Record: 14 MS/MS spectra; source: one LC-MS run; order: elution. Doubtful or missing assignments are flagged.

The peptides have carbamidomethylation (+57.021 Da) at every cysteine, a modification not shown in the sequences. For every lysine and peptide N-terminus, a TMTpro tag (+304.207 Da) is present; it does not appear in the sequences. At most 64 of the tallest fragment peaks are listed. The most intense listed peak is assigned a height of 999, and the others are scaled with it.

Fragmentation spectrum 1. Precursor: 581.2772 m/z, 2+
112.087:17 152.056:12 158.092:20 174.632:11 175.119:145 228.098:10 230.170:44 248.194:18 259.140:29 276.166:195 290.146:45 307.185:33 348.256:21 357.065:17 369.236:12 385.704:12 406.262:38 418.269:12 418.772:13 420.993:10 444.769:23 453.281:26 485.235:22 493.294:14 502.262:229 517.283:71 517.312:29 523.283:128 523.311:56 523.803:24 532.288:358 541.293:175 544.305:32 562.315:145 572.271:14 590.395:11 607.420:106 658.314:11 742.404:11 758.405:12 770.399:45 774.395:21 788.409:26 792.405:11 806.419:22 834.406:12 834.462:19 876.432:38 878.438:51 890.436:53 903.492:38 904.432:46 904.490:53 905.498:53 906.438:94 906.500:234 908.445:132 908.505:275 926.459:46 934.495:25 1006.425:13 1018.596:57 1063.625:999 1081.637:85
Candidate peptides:
1. TSS[Phospho]PETR, probability 98%
Mass error: -0.1 ppm | Organism: Mus musculus | Order not shown by the fragments: P4-E5
Assigned peaks:
ion	m/z
y1	175.119
y2	276.166
y4	502.262
b1	406.262
b2	493.294
y1-17	158.092
y2-17	259.140
y4-17	485.235
y6-98	658.314
b3-98	562.315
b5-98	788.409
parent-98^2	532.288
parent-18^2	572.271
imm(R-17)	112.087

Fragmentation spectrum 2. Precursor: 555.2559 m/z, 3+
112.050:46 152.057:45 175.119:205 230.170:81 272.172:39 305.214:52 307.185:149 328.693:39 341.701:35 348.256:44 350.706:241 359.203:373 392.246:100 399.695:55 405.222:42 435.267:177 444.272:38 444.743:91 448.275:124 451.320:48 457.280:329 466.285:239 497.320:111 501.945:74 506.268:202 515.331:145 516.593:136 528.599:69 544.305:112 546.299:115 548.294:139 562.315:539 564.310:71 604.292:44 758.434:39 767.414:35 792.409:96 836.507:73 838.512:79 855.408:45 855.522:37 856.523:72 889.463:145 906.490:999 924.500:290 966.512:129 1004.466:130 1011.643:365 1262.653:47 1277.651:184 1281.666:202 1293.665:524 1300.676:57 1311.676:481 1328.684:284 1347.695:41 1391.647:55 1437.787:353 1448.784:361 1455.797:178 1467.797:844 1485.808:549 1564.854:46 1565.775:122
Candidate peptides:
1. SST[Phospho]PPRQS[Phospho]PSR, probability 80%
2. SS[Phospho]TPPRQS[Phospho]PSR, probability 15%
The site of the modification is ambiguous.
Organism: Mus musculus
Assigned peaks, taking the likeliest candidate:
ion	m/z
y1	175.119
y3	359.203
y8	1004.466
b1	392.246
y7-98^2	405.222
y8-98	906.490
b3-98	562.315
b8-98^2	604.292
b10-98	1391.647
whole tag	305.214

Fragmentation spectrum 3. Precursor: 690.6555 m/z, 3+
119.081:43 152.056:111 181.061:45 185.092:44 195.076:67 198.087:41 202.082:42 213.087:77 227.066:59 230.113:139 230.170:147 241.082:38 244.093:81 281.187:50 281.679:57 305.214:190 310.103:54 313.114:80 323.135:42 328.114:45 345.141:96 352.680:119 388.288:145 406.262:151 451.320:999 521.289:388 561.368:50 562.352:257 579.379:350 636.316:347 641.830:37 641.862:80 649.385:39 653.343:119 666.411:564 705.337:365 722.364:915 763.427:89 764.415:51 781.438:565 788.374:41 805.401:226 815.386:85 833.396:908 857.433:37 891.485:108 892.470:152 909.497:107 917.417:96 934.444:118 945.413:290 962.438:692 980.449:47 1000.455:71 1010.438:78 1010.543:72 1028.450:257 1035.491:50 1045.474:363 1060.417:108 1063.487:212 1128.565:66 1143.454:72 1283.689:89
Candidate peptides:
1. TDDS[Phospho]QETQDSQK, probability 99%
Mass error: -0.0 ppm | Organism: Mus musculus | Order not shown by the fragments: S4-E6
Assigned peaks:
ion	m/z
y1	451.320
y2	579.379
y3	666.411
y4	781.438
y5	909.497
y6	1010.543
b1	406.262
b2	521.289
b3	636.316
b6	1060.417
y2-18	561.368
y2-17	562.352
y2-17^2	281.679
y3-17	649.385
y4-18	763.427
y4-17	764.415
y5-18	891.485
y5-17	892.470
b4-98	705.337
b5-98	833.396
b6-98	962.438
b7-98	1063.487
b7-18	1143.454
int TQ	230.113
int QD	244.093
int TQD	345.141
whole tag	305.214

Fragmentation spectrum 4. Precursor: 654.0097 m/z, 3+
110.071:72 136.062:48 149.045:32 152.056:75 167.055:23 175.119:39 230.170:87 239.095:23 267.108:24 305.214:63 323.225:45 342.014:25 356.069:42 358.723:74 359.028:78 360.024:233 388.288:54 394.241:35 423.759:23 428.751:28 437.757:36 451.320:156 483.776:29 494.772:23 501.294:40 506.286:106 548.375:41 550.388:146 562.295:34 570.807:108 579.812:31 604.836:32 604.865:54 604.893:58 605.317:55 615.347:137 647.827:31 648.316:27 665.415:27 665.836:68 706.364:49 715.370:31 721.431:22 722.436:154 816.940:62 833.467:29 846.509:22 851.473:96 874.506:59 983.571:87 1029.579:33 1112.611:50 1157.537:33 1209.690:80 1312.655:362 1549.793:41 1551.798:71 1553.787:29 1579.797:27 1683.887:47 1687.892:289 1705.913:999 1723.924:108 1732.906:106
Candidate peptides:
1. RSVS[Phospho]ASHEGDVK, probability 55%
2. RS[Phospho]VSASHEGDVK, probability 45%
The site of the modification is ambiguous.
Organism: Mus musculus
Assigned peaks, taking the likeliest candidate:
ion	m/z
y1	451.320
y2	550.388
y3	665.415
y4	722.436
y5	851.473
y6^2	494.772
y5-18	833.467
b4-98^2	358.723
b5-98^2	394.241
b6-98	874.506
b6-98^2	437.757
b7-98^2	506.286
b8-98^2	570.807
b10-98	1312.655
b11-98^2	706.364
imm(H)	110.071
whole tag	305.214

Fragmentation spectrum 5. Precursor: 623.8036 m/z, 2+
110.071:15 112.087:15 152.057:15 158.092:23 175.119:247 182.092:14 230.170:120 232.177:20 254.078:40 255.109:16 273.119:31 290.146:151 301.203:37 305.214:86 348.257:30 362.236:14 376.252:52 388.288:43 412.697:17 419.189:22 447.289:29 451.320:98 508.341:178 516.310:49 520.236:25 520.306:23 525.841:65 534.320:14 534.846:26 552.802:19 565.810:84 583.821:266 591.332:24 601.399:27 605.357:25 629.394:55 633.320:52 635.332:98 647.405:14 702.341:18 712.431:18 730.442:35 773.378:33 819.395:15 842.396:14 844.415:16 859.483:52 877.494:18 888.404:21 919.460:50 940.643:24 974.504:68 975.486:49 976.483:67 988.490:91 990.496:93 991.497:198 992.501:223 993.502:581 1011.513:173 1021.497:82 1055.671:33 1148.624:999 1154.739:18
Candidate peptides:
1. AAS[Phospho]LTEDR, probability 98%
Mass error: -0.0 ppm | Organism: Mus musculus | Order not shown by the fragments: none
Assigned peaks:
ion	m/z
y1	175.119
y2	290.146
y3	419.189
y4	520.236
y5	633.320
b1	376.252
b2	447.289
y1-17	158.092
y2-17	273.119
y6-98	702.341
y7-98	773.378
b3-98	516.310
b4-98	629.394
b5-98	730.442
b6-98	859.483
b7-98	974.504
a1	348.257
imm(R-17)	112.087
whole tag	305.214

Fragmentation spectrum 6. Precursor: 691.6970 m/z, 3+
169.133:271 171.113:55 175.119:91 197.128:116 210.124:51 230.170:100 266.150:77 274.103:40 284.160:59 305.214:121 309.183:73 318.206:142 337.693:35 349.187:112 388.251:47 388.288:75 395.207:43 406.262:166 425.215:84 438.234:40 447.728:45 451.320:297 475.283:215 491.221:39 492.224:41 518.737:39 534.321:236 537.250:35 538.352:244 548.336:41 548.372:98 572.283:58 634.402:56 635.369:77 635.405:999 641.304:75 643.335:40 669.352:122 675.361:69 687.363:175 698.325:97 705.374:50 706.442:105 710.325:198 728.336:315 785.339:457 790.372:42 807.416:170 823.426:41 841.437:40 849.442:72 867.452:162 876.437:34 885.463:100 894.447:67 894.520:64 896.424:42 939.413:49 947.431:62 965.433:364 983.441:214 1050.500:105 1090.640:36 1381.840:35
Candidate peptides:
1. TS[Phospho]PDPTPVSTAPSK, probability 99%
Mass error: +0.2 ppm | Organism: Mus musculus | Order not shown by the fragments: S2-D4, P5-T6, P7-V8, S9-T10
Assigned peaks:
ion	m/z
y1	451.320
y2	538.352
y3	635.405
y3^2	318.206
y4	706.442
y6	894.520
y8	1090.640
b1	406.262
b4	785.339
b6	983.441
b2-98	475.283
b4-98	687.363
b6-98	885.463
b6-18	965.433
int PV-28	169.133
int PV	197.128
int PVS-18	266.150
int PVS	284.160
whole tag	305.214

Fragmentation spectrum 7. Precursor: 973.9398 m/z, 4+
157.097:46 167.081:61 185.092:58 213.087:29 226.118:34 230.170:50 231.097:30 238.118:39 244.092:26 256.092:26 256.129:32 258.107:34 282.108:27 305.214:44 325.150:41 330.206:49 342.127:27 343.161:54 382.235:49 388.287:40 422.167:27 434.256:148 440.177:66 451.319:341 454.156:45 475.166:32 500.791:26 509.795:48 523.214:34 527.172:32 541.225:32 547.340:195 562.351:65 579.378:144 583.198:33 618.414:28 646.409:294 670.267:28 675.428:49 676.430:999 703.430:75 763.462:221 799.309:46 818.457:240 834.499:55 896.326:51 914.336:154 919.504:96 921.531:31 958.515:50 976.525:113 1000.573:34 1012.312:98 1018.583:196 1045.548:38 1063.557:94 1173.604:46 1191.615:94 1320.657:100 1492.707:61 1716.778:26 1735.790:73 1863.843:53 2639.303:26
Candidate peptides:
1. ELVGDTGSQEGDNEQPS[Phospho]GSETEEDPSASPQK, probability 40%
2. ELVGDTGSQEGDNEQPSGS[Phospho]ETEEDPSASPQK, probability 35%
3. ELVGDTGSQEGDNEQPSGSET[Phospho]EEDPSASPQK, probability 20%
The site of the modification is ambiguous.
Organism: Mus musculus
Assigned peaks, taking the likeliest candidate:
ion	m/z
y1	451.319
y2	579.378
y3	676.430
y4	763.462
y4^2	382.235
y5	834.499
y6	921.531
y7	1018.583
y7^2	509.795
b1	434.256
b2	547.340
b3	646.409
b4	703.430
b5	818.457
b6	919.504
b7	976.525
b8	1063.557
b9	1191.615
b10	1320.657
b12	1492.707
b14	1735.790
b15	1863.843
y2-17	562.351
y3-17^2	330.206
y7-18	1000.573
y7-18^2	500.791
b7-18	958.515
b8-18	1045.548
b9-18	1173.604
a3	618.414
int VG	157.097
int PS-18	167.081
int PS	185.092
int DP	213.087
int QP	226.118
int ET	231.097
int PSA-18	238.118
int NE	244.092
int PSA	256.129
int QE	258.107
int EDP	342.127
int PSAS	343.161
int TEED	475.166
whole tag	305.214

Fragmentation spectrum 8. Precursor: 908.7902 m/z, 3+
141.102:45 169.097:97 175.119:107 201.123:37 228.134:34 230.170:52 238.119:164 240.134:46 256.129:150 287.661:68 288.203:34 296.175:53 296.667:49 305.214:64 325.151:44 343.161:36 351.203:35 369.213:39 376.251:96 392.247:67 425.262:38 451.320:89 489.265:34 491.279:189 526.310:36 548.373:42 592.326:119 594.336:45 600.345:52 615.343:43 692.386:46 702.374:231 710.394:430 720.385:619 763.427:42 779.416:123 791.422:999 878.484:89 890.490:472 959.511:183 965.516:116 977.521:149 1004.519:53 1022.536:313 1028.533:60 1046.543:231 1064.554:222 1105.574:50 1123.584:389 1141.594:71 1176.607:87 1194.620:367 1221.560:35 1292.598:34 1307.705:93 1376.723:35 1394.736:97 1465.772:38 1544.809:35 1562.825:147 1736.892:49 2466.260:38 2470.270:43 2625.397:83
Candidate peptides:
1. ADTQAVSSPASLATGSVS[Phospho]PSTHLR, probability 99%
Mass error: +1.3 ppm | Organism: Mus musculus | Order not shown by the fragments: P9-L12, T14-S18, P19-S20
Assigned peaks:
ion	m/z
y1	175.119
y2	288.203
y3	425.262
y4	526.310
y6	710.394
y11	1221.560
y12	1292.598
b1	376.251
b2	491.279
b3	592.326
b4	720.385
b5	791.422
b6	890.490
b7	977.521
b8	1064.554
y6-18	692.386
y7-98	779.416
y8-98	878.484
y9-98	965.516
y10-98	1022.536
y11-98	1123.584
y12-98	1194.620
y13-98	1307.705
y14-98	1394.736
y15-98	1465.772
y16-98	1562.825
y18-98	1736.892
b4-18	702.374
b7-18	959.511
b8-18	1046.543
a5	763.427
int PA-28	141.102
int PA	169.097
int SL	201.123
int SPA-18	238.119
int SPA	256.129
int SSPA	343.161
int PASL	369.213
whole tag	305.214

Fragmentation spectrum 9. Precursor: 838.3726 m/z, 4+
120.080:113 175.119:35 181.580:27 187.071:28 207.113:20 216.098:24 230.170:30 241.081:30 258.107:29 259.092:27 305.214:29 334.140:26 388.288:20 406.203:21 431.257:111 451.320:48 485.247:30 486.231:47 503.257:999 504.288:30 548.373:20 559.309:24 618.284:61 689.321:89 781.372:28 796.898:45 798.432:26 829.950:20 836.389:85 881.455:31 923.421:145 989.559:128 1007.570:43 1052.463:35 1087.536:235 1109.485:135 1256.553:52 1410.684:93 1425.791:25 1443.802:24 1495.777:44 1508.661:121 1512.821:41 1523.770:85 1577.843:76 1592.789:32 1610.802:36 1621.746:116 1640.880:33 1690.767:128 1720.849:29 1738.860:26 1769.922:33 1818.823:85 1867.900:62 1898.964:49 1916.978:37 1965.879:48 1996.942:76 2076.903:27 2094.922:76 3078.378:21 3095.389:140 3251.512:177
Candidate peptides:
1. GS[Phospho]PVRHS[Phospho]PPELSQEEFGESFADPGSSR, probability 95%
Mass error: -0.0 ppm | Organism: Mus musculus | Order not shown by the fragments: G1-R5, H6-E10, S12-E14, G24-S26
Assigned peaks:
ion	m/z
y1	175.119
y4	406.203
y5	503.257
y6	618.284
y7	689.321
y8	836.389
y9	923.421
y10	1052.463
y11	1109.485
y12	1256.553
b5	881.455
b10	1508.661
b11	1621.746
b14	1965.879
b15	2094.922
y5-18	485.247
y5-17	486.231
b2-98	431.257
b7-98	1087.536
b10-98	1410.684
b11-98	1523.770
b12-98	1610.802
b12-18	1690.767
b13-98	1738.860
b13-18	1818.823
b14-98	1867.900
b15-98	1996.942
b15-18	2076.903
b26-98	3078.378
int GE	187.071
int SQ	216.098
int EE-18	241.081
int QE	258.107
int EE	259.092
int EFG	334.140
imm(F)	120.080
whole tag	305.214

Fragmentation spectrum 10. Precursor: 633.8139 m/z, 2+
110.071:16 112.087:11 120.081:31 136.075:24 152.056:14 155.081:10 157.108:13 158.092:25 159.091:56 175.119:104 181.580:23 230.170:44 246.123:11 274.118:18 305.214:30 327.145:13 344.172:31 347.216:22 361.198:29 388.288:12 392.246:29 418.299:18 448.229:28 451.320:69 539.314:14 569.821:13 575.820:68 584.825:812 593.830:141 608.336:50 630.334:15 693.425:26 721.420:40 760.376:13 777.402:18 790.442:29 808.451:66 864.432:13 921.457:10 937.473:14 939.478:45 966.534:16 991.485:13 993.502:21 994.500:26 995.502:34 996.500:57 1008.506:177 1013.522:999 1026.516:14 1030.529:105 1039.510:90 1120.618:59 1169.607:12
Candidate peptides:
1. SFS[Phospho]LSWR, probability 98%
Mass error: +0.2 ppm | Organism: Mus musculus | Order not shown by the fragments: S3-L4
Assigned peaks:
ion	m/z
y1	175.119
y2	361.198
y3	448.229
b1	392.246
b2	539.314
y1-18	157.108
y1-17	158.092
y2-17	344.172
y5-98	630.334
y6-98	777.402
b3-98	608.336
b4-98	721.420
b5-98	808.451
parent-98^2	584.825
imm(R-17)	112.087
imm(F)	120.081
imm(W)	159.091
whole tag	305.214

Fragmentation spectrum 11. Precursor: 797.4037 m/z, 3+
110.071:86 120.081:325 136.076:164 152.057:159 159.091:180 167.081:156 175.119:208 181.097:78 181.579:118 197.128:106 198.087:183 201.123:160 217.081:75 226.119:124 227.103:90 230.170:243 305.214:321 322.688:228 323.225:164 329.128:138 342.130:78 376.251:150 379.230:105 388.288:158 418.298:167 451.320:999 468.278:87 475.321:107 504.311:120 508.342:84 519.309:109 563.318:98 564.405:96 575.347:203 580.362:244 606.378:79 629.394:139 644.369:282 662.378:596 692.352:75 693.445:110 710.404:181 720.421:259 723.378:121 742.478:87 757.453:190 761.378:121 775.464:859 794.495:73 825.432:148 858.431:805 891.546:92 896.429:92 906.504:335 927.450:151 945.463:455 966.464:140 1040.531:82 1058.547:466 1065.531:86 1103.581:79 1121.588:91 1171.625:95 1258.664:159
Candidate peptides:
1. AQASLMQSLLSPS[Phospho]ETSSLR, probability 95%
Mass error: +0.3 ppm | Organism: Mus musculus | Order not shown by the fragments: Q7-S8, L9-S13, T15-L18
Assigned peaks:
ion	m/z
y1	175.119
y5	563.318
y6	692.352
b1	376.251
b2	504.311
b3	575.347
b4	662.378
b5	775.464
b6	906.504
b8	1121.588
y7-98	761.378
y8-98	858.431
y9-98	945.463
y10-98	1058.547
y11-98	1171.625
y12-98	1258.664
b4-18	644.369
b5-18	757.453
b8-18	1103.581
int SL	201.123
whole tag	305.214

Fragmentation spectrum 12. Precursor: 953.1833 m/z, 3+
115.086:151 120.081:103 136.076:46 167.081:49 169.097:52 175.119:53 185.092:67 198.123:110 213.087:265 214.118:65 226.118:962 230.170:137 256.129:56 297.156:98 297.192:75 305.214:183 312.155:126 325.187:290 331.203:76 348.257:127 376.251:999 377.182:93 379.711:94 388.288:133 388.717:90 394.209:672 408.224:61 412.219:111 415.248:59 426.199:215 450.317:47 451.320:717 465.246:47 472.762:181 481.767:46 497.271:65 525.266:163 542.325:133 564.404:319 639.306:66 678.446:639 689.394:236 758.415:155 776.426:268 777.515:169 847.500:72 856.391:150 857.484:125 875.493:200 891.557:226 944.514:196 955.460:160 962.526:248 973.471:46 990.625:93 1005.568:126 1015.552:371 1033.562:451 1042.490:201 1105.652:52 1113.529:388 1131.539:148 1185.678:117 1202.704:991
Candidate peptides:
1. APS[Phospho]FSVSAPQVSIPDVNVNLK, probability 99%
Mass error: -0.1 ppm | Organism: Mus musculus | Order not shown by the fragments: P2-V6, S7-A8, P9-I13
Assigned peaks:
ion	m/z
y1	451.320
y2	564.404
y3	678.446
y4	777.515
y5	891.557
y6	990.625
y7	1105.652
y8	1202.704
b1	376.251
b6	973.471
b8	1131.539
y8-17	1185.678
b3-98	542.325
b4-98	689.394
b5-98	776.426
b5-18	856.391
b6-98	875.493
b6-18	955.460
b7-98	962.526
b7-18	1042.490
b8-98	1033.562
b8-18	1113.529
a1	348.257
int AP	169.097
int PD-28	185.092
int PQ-28	198.123
int PD	213.087
int VN	214.118
int PQ	226.118
int SAP	256.129
int APQ	297.156
int PDV	312.155
int PQV	325.187
int PQVS	412.219
int PDVN	426.199
int PDVNV	525.266
int PDVNVN	639.306
imm(F)	120.081
whole tag	305.214

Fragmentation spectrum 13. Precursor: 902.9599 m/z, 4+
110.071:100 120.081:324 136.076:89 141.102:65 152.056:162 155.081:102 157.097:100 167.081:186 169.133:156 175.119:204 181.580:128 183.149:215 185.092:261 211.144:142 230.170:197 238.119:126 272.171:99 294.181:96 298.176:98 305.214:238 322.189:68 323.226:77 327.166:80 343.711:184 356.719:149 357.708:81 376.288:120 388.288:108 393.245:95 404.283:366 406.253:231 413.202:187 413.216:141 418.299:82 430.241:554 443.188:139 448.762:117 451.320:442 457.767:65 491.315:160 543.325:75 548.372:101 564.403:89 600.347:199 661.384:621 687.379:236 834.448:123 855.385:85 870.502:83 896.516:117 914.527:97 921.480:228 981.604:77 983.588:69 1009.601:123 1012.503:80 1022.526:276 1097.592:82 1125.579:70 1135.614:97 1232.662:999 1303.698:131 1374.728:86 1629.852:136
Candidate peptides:
1. VSTS[Phospho]PVGLPSIDPSGNSPSAAAPLTSFSGIPGTR, probability 80%
2. VST[Phospho]SPVGLPSIDPSGNSPSAAAPLTSFSGIPGTR, probability 15%
The site of the modification is ambiguous.
Assigned peaks, taking the likeliest candidate:
ion	m/z
y1	175.119
y4	430.241
y5	543.325
y6	600.347
y7	687.379
y8	834.448
y9	921.480
y10	1022.526
y11	1135.614
y12	1232.662
y13	1303.698
y14	1374.728
y17	1629.852
b1	404.283
b2	491.315
b7	1012.503
b8	1125.579
y4-17	413.216
b4-98	661.384
b7-98	914.527
a1	376.288
a8	1097.592
int PG	155.081
int VG	157.097
int PS-18	167.081
int LP-28	183.149
int PS	185.092
int LP	211.144
int LPS	298.176
int PSAA	327.166
int PSID	413.202
int PSGNS	443.188
imm(F)	120.081
whole tag	305.214

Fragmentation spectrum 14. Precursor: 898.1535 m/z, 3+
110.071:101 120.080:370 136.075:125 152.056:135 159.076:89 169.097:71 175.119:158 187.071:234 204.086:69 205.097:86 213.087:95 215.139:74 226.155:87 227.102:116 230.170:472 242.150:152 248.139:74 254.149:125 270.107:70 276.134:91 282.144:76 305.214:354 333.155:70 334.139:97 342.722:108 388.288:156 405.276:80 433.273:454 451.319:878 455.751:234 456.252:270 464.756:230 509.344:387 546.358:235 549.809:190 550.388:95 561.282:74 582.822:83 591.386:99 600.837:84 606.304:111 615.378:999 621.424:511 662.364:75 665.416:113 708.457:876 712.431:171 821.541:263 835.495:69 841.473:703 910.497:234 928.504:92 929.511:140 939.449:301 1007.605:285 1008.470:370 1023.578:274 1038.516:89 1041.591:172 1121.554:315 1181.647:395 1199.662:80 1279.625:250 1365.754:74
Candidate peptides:
1. QLS[Phospho]PESLGTLQFGELSLGK, probability 99%
Mass error: +0.2 ppm | Organism: Mus musculus | Order not shown by the fragments: S3-E5, S6-F12, G13-E14, L17-G18
Assigned peaks:
ion	m/z
y1	451.319
y3	621.424
y4	708.457
y5	821.541
y7	1007.605
b1	433.273
b2	546.358
b5	939.449
b3-98	615.378
b4-98	712.431
b5-98	841.473
b6-98	928.504
b6-18	1008.470
b7-98	1041.591
b7-18	1121.554
b9-98	1199.662
b9-18	1279.625
a1	405.276
int GT	159.076
int GE	187.071
int FG	205.097
int TL	215.139
int PE	227.102
int LQ	242.150
int QF-28	248.139
int QF	276.134
int QFG	333.155
int FGE	334.139
imm(F)	120.080
whole tag	305.214

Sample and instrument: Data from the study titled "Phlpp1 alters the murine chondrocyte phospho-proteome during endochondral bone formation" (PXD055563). Sample species: Mus musculus. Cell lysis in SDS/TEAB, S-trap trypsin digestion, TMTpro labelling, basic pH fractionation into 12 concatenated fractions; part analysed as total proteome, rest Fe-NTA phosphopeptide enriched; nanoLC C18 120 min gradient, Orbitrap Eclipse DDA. Sample conditions: material: chondrocytes; extract: phosphopeptide enriched (Fe-NTA); fraction: 05. Protein cleavage by trypsin.